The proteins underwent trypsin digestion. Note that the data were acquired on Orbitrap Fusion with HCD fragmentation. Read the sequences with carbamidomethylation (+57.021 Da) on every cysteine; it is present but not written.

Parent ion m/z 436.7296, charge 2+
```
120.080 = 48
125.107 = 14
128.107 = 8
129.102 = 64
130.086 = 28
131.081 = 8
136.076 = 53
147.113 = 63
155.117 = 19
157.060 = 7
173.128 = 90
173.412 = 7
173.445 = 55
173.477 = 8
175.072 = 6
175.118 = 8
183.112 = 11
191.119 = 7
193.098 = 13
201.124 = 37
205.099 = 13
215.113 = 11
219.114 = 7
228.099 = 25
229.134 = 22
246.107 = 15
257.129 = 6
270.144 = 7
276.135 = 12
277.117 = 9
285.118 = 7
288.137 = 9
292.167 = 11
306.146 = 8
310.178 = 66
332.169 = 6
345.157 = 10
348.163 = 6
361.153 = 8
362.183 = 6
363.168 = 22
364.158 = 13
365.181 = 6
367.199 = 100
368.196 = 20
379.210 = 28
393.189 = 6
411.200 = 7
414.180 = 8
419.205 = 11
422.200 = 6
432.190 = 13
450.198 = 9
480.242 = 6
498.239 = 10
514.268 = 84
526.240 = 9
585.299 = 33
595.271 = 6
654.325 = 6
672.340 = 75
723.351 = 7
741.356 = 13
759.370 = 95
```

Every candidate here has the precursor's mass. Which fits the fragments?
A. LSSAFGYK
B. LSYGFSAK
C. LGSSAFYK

Selected: A, LSSAFGYK.

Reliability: very high
Explained peaks: 147.113 (y1 +K), 310.178 (y2 +Y), 367.199 (y3 +G), 514.268 (y4 +F), 585.299 (y5 +A), 672.340 (y6 +S), 759.370 (y7 +S), 201.124 (b2 +LS), 129.102 (y1-H2O), 130.086 (y1-NH3), 292.167 (y2-H2O), 654.325 (y6-H2O), 741.356 (y7-H2O), 183.112 (b2-H2O), 270.144 (b3-H2O), 173.128 (a2), 157.060 (SS-H2O internal), 175.072 (SS internal), 191.119 (AF-CO internal), 205.099 (FG internal), 219.114 (AF internal), 228.099 (SSA-H2O internal), 246.107 (SSA internal), 276.135 (AFG internal), 288.137 (SAF-H2O internal), 306.146 (SAF internal), 363.168 (SAFG internal), 120.080 (immonium F), 136.076 (immonium Y)